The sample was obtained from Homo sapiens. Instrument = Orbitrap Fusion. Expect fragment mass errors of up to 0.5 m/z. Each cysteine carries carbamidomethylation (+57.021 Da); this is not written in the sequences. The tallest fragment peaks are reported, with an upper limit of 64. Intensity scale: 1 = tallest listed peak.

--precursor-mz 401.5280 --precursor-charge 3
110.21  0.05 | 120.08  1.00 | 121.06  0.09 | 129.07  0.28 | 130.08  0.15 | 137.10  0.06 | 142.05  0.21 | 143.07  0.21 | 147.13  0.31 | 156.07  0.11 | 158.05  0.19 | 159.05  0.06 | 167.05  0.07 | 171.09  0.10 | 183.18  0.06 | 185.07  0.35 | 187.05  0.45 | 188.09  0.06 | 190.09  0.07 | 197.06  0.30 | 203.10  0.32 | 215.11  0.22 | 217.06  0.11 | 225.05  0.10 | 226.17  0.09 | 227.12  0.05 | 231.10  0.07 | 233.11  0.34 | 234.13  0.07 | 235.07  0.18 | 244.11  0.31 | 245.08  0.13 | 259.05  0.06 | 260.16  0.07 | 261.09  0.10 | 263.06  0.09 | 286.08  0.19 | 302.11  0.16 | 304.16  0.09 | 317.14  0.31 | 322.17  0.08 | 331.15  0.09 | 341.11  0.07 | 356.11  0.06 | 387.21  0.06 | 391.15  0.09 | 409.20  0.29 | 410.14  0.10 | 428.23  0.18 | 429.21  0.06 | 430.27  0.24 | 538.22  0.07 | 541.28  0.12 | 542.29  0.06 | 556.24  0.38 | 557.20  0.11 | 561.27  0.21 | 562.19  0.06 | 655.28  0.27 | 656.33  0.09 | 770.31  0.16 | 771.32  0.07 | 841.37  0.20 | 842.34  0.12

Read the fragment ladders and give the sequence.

The precursor ion (m/z 401.5280, charge 3+) has a neutral mass of 1201.562 Da.

From a start of water plus a proton (19.018), the y ions read from the C-terminal end:
y? 185.07: +166.05 = an unresolved gap
y? 322.17: +137.10 = H
y? 409.20: +87.03 = S
y? 556.24: +147.04 = F
y? 655.28: +99.04 = V
y? 770.31: +115.03 = D
y? 841.37: +71.06 = A
Step from the final y ion to the whole peptide (MH+): 361.20 = an unresolved gap

From these steps alone: <gap 361.20>ADVFSH<gap 166.05>.

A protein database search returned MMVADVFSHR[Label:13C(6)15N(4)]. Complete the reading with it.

361.20 Da is MMV, whose residues add up to 361.149.
166.05 Da is R[Label:13C(6)15N(4)], whose residues add up to 166.109.
Whole peptide: calculated 1201.561 Da, measured 1201.562.

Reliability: almost certain
Peak identities: 120.08 immonium F, 167.05 y1-H2O, 185.07 y1, 235.07 a2, 263.06 b2, 304.16 y2-H2O, 322.17 y2, 391.15 y3-H2O, 409.20 y3, 410.14 y3 isotope, 538.22 y4-H2O, 556.24 y4, 557.20 y4 isotope, 655.28 y5, 656.33 y5 isotope, 770.31 y6, 771.32 y6 isotope, 841.37 y7, 842.34 y7 isotope